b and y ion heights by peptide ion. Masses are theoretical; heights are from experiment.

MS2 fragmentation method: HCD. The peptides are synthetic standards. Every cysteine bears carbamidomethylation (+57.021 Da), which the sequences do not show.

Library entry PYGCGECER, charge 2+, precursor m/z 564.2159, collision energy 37
<pre>
867.3083=999 "y7+"
1030.3717=640 "y8+"
650.2562=194 "y5+"
810.2869=140 "y6+"
175.1190=130 "y1+"
261.1234=105 "b2+"
464.1922=91 "y3+"
318.1448=61 "b3+"
593.2348=28 "y4+"
304.1616=22 "y2+"
405.6471=21 "y6++"
478.1755=9 "b4+"
515.6895=4 "y8++"
664.2396=4 "b6+"
</pre>

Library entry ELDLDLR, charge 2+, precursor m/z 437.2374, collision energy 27
<pre>
631.3409=999 "y5+"
403.2299=885 "y3+"
288.2030=827 "y2+"
516.3140=365 "y4+"
175.1190=133 "y1+"
243.1339=55 "b2+"
744.4250=43 "y6+"
316.1741=37 "y5++"
258.6606=32 "y4++"
372.7162=19 "y6++"
358.1609=17 "b3+"
586.2719=1 "b5+"
</pre>

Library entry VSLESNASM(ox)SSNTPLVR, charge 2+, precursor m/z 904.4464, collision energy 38
<pre>
484.3242=999 "y4+"
873.4789=747 "y8+"
175.1190=657 "y1+"
786.4468=387 "y7+"
1107.5463=371 "y10+"
585.3719=260 "y5+"
699.4148=225 "y6+"
187.1077=209 "b2+"
1020.5143=121 "y9+"
1379.6583=115 "y13+"
1178.5834=107 "y11+"
274.1874=106 "y2+"
</pre>